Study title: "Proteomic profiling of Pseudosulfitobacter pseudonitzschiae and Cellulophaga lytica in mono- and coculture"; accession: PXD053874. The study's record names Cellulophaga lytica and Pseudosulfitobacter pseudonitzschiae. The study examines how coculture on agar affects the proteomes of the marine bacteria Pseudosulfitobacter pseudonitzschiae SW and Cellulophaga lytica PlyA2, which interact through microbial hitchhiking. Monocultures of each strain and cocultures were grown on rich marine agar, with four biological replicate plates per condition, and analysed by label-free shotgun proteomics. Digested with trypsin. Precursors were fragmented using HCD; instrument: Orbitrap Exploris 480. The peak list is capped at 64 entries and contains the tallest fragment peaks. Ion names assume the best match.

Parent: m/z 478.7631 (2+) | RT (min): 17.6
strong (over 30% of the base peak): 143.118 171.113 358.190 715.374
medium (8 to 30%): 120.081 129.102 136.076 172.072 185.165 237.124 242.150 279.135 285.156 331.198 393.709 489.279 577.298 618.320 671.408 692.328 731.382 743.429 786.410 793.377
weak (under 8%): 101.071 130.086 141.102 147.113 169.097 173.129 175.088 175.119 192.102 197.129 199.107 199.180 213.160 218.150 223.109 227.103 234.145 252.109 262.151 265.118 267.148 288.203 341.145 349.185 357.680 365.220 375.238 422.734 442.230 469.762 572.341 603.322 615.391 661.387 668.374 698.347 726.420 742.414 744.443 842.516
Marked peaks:
175.12 y1+ +R
262.15 y2+ +S
375.24 y3+ +L
489.28 y4+ +N
618.32 y5+ +E
715.37 y6+ +P
358.19 y6++
786.41 y7+ +A
393.71 y7++
171.11 b2+ +GL
242.15 b3+ +A
698.35 y6-NH3+
349.19 y6-H2O++
143.12 a2+
469.76 precursor-H2O++
141.10 internal AP-CO
169.10 internal AP
199.11 internal PE-CO
227.10 internal PE
341.15 internal PEN
Best match: GLAPENLSR
ID confidence: 99%
Alternative assignments: -
Monoisotopic mass: 955.5087 Da
Cleavages seen: 7 of 8
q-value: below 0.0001
Observed mass: 955.512 Da
Residues whose order the peaks leave open: G1-L2